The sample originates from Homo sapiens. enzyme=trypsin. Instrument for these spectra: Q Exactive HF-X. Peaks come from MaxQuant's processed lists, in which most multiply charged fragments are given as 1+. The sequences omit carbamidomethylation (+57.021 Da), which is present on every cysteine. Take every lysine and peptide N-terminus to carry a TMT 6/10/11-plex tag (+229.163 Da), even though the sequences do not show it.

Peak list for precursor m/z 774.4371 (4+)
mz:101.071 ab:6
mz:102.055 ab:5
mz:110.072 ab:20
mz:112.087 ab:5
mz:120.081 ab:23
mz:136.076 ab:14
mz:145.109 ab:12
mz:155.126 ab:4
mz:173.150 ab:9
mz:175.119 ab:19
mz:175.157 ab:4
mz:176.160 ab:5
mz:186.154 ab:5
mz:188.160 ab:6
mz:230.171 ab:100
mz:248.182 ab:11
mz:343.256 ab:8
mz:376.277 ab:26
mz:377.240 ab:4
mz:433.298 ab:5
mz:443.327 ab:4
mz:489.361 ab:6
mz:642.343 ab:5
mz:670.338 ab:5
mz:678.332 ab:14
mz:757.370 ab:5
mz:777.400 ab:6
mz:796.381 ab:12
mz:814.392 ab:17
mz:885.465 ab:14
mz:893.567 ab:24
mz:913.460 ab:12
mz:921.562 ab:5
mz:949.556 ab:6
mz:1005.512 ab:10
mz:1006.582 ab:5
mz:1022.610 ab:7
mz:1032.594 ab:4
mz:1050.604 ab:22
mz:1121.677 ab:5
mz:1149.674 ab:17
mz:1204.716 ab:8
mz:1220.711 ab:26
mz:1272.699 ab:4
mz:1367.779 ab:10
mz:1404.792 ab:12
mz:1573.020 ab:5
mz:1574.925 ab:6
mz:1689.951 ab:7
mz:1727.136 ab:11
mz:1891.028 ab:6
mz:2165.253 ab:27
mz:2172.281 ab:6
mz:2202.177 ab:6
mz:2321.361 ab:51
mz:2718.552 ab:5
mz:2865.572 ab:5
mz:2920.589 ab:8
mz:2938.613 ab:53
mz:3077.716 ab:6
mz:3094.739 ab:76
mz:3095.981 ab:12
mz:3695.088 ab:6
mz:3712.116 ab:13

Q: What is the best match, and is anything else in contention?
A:
1) FGEDVVEVIKDSNPVDKCK: almost certain

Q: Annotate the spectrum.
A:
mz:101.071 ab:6 [?]
mz:102.055 ab:5 [immonium E]
mz:110.072 ab:20 [?]
mz:112.087 ab:5 [?]
mz:120.081 ab:23 [immonium F]
mz:136.076 ab:14 [?]
mz:145.109 ab:12 [?]
mz:155.126 ab:4 [?]
mz:173.150 ab:9 [?]
mz:175.119 ab:19 [?]
mz:175.157 ab:4 [?]
mz:176.160 ab:5 [?]
mz:186.154 ab:5 [?]
mz:188.160 ab:6 [?]
mz:230.171 ab:100 [whole tag]
mz:248.182 ab:11 [?]
mz:343.256 ab:8 [?]
mz:376.277 ab:26 [y1]
mz:377.240 ab:4 [b1]
mz:433.298 ab:5 [?]
mz:443.327 ab:4 [?]
mz:489.361 ab:6 [?]
mz:642.343 ab:5 [?]
mz:670.338 ab:5 [?]
mz:678.332 ab:14 [b4]
mz:757.370 ab:5 [?]
mz:777.400 ab:6 [b5]
mz:796.381 ab:12 [?]
mz:814.392 ab:17 [?]
mz:885.465 ab:14 [?]
mz:893.567 ab:24 [y3]
mz:913.460 ab:12 [?]
mz:921.562 ab:5 [?]
mz:949.556 ab:6 [?]
mz:1005.512 ab:10 [b7]
mz:1006.582 ab:5 [?]
mz:1022.610 ab:7 [?]
mz:1032.594 ab:4 [?]
mz:1050.604 ab:22 [?]
mz:1121.677 ab:5 [?]
mz:1149.674 ab:17 [?]
mz:1204.716 ab:8 [y6]
mz:1220.711 ab:26 [?]
mz:1272.699 ab:4 [?]
mz:1367.779 ab:10 [?]
mz:1404.792 ab:12 [?]
mz:1573.020 ab:5 [?]
mz:1574.925 ab:6 [b10]
mz:1689.951 ab:7 [b11]
mz:1727.136 ab:11 [?]
mz:1891.028 ab:6 [b13]
mz:2165.253 ab:27 [?]
mz:2172.281 ab:6 [?]
mz:2202.177 ab:6 [b16]
mz:2321.361 ab:51 [?]
mz:2718.552 ab:5 [?]
mz:2865.572 ab:5 [?]
mz:2920.589 ab:8 [?]
mz:2938.613 ab:53 [?]
mz:3077.716 ab:6 [?]
mz:3094.739 ab:76 [parent]
mz:3095.981 ab:12 [?]
mz:3695.088 ab:6 [?]
mz:3712.116 ab:13 [?]

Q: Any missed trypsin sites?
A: 2 missed: after K10 and K17.

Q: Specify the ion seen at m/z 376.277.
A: The ion y1 gives the peak at m/z 376.277; it corresponds to the last residue (K), charge 1+.